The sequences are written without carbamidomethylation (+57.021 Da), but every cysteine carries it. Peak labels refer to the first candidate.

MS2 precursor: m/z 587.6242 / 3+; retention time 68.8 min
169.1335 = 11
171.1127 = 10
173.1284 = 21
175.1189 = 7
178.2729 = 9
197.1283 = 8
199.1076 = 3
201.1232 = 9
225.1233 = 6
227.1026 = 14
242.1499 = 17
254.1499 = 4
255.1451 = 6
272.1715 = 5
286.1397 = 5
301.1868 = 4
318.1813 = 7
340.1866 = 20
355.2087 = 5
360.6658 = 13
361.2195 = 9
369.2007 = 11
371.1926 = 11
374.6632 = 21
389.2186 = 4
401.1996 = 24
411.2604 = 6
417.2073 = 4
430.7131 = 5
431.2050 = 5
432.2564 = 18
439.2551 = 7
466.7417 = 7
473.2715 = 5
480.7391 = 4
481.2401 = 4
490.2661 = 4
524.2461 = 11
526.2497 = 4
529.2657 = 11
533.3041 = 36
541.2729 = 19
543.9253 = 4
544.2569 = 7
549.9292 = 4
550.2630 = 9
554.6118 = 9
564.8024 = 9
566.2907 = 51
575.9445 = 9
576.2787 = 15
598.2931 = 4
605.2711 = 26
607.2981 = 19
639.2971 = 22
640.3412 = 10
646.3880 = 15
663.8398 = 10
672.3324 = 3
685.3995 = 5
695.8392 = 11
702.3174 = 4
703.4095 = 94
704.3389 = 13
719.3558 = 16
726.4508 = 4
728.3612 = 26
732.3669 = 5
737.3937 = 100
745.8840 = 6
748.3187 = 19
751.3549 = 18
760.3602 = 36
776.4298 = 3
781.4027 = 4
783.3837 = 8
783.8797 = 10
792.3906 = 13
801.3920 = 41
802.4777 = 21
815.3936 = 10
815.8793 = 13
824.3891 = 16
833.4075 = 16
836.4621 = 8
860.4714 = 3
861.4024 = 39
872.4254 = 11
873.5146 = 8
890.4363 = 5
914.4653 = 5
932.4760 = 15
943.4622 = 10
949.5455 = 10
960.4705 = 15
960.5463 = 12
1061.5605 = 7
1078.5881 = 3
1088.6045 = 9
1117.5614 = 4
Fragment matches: 175.12 (y1), 272.17 (y2), 605.27 (y5), 704.34 (y6), 801.39 (y7), 401.20 (y7^2+), 639.30 (y11^2+), 695.84 (y12^2+), 760.36 (y13^2+), 824.39 (y14^2+), 549.93 (y14^3+), 242.15 (b2), 371.19 (b3), 748.32 (b6), 861.40 (b7), 960.47 (b8), 255.15 (y2-NH3), 355.21 (y3-CH4SO), 541.27 (y5-CH4SO), 640.34 (y6-CH4SO), 737.39 (y7-CH4SO), 783.38 (y7-H2O), 369.20 (y7-CH4SO^2+), 836.46 (y8-CH4SO), 949.55 (y9-CH4SO), 607.30 (y11-CH4SO^2+), 663.84 (y12-CH4SO^2+), 728.36 (y13-CH4SO^2+), 751.35 (y13-H2O^2+), 792.39 (y14-CH4SO^2+), 815.88 (y14-NH3^2+), 225.12 (b2-NH3), 833.41 (a7), 932.48 (a8), 566.29 (p-CH4SO^3+), 254.15 (PVG internal), 286.14 (VGE internal), 340.19 (EIP internal)
Leading candidate: LQEIPELVPVGEM[+15.9949]PR + a calcium ion in place of two protons (+37.947 Da) (site open)
Probability: 90%
Runners-up: none found
Organism: Saccharomyces cerevisiae; Precursor neutral mass: 1759.851 Da

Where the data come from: Taxon: Saccharomyces cerevisiae. Sample details: run type: fraction series; material: purified MCM2-7 double hexamer-Sld3/Sld7 protein complex; treatment: BS3 crosslinking; dose: 5 mM BS3; extract: tryptic peptides, size exclusion enriched crosslinked peptides; fraction: SEC fraction 9. Protein digestion was performed with trypsin. Acquisition was done on Orbitrap Fusion Lumos.